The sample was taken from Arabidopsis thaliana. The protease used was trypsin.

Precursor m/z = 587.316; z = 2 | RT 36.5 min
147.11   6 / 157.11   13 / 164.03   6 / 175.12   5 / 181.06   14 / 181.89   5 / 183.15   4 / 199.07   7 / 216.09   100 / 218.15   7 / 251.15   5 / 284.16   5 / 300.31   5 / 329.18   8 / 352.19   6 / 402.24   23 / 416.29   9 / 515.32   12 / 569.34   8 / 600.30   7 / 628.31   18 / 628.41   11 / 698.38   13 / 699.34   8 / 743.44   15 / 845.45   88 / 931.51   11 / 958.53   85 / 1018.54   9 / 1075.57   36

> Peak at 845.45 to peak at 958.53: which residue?
Peak-to-peak difference 113.08; matches leucine or isoleucine (L/I), residue mass 113.08.

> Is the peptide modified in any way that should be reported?
No modification to report.

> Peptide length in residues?
Peptide length = 10 residues.

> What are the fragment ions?
  147.11 y1 +K
  218.15 y2 +A
  569.34 y5 +THL
  698.38 y6 +E
  845.45 y7 +F
  958.53 y8 +L
  216.09 b2 +SQ
  329.18 b3 +L
  199.07 b2-17
  251.15 int HL

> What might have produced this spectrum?
SQLFETHLAK 0.99